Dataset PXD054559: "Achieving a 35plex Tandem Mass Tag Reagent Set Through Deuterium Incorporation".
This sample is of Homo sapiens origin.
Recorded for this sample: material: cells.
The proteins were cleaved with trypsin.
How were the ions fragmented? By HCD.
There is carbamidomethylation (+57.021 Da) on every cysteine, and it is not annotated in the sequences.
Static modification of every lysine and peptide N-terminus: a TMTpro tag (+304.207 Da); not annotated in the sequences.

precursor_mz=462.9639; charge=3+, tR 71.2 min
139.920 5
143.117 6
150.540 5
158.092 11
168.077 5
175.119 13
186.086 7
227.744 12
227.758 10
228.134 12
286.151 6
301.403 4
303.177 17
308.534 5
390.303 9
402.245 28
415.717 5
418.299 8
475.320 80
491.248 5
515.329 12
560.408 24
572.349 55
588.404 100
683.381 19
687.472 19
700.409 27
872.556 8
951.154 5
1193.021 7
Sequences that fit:
- LGIVQGIVGAR: high, 99%
Explained intensity: 86% | Bond coverage: 9 of 10 | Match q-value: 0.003 | Precursor neutral mass: 1385.870 Da | Stretches of unproven order: G9-A10
Peaks accounted for:
139.920 5 unknown
143.117 6 unknown
150.540 5 unknown
158.092 11 y1-NH3
168.077 5 unknown
175.119 13 y1
186.086 7 int. QG
227.744 12 unknown
227.758 10 unknown
228.134 12 int. VQ
286.151 6 y3-NH3
301.403 4 unknown
303.177 17 y3
308.534 5 unknown
390.303 9 a1
402.245 28 y4
415.717 5 unknown
418.299 8 b1
475.320 80 b2
491.248 5 unknown
515.329 12 y5
560.408 24 a3
572.349 55 y6
588.404 100 b3
683.381 19 y7-NH3
687.472 19 b4
700.409 27 y7
872.556 8 b6
951.154 5 unknown
1193.021 7 unknown